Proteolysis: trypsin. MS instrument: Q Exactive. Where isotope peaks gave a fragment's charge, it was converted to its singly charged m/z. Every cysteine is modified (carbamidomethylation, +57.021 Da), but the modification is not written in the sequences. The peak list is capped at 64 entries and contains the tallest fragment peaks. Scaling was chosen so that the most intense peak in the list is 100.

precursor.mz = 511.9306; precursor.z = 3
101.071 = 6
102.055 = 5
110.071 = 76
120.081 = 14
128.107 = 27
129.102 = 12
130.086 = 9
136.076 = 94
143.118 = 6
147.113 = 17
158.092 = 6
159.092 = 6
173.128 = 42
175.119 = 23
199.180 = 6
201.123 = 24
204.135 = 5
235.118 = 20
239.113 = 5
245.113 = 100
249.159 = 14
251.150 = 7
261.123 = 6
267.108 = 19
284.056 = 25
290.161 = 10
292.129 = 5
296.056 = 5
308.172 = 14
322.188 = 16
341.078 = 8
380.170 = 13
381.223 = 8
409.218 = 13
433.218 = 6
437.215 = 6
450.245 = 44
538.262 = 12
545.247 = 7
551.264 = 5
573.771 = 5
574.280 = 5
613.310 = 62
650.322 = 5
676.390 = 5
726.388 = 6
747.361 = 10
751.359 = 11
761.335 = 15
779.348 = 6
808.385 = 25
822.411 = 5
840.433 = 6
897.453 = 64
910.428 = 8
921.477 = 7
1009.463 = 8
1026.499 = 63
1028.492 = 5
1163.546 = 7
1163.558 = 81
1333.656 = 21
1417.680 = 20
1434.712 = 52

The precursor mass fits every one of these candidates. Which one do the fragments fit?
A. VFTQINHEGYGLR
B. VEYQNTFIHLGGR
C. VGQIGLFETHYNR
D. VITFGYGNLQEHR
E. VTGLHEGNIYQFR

Result: E, VTGLHEGNIYQFR. b and y ion matches: 4 for A, 2 for B, 2 for C, 2 for D and 14 for E.

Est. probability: 0.99
Peak assignments:
- 101.071: imm Q
- 102.055: imm E
- 110.071: imm H
- 120.081: imm F
- 136.076: imm Y
- 158.092: y1-NH3
- 173.128: a2
- 175.119: y1
- 201.123: b2
- 239.113: int(HE-CO)
- 251.150: int(LH)
- 267.108: int(HE)
- 292.129: int(YQ)
- 308.172: int(GLH)
- 322.188: y2
- 409.218: int(TGLH)
- 433.218: y3-NH3
- 437.215: int(GLHE)
- 450.245: y3
- 573.771: y9-NH3++
- 613.310: y4
- 726.388: y5
- 808.385: b8
- 840.433: y6
- 897.453: y7
- 921.477: b9
- 1009.463: y8-NH3
- 1026.499: y8
- 1163.558: y9
- 1333.656: y11
- 1417.680: y12-NH3
- 1434.712: y12